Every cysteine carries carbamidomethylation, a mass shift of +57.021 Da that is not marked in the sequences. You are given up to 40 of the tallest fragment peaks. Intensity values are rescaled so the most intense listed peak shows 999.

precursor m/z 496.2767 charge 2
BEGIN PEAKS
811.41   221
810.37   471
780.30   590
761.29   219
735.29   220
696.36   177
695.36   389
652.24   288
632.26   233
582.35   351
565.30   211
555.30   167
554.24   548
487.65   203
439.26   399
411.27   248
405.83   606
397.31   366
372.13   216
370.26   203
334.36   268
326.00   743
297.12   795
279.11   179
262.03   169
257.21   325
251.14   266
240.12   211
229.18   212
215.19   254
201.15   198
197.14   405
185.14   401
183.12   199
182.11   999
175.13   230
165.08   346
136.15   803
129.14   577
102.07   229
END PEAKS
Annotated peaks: 182.11: y1 +Y | 297.12: y2 +D | 735.29: y6 | 257.21: b2 +KK | 582.35: b5 +PLD | 695.36: b6 +I | 810.37: b7 +D | 405.83: b7^2 | 279.11: y2-H2O | 240.12: b2-NH3 | 565.30: b5-NH3 | 229.18: a2 | 136.15: immonium Y | 696.36: b6 iso1 | 811.41: b7 iso1
Peptide: KKPLDIDY
Est. probability: 98%
PTMs: none | Calculated monoisotopic mass: 990.5386 Da | Precursor error: +0.3 ppm | Backbone bonds with an ion: 4 of 7 | Source protein: Troponin T, slow skeletal muscle (TNNT1, P13805) | Residues: 190-197 | Measured neutral mass: 990.539 Da | Peptide ends: one end was not made by the enzyme | Residues whose order the peaks leave open: P3-D5

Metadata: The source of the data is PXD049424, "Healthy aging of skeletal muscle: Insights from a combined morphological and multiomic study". Sample species: Homo sapiens. Experimental condition: material: skeletal muscle biopsy; clinical group: healthy (no neuromuscular disorder); extract: whole tissue protein lysate, tryptic digest. Cleaved with trypsin. The peptide ions were fragmented by HCD; the mass spectrometer was Orbitrap Fusion Lumos. Fragments were measured at unit resolution, so match them within 0.5 m/z.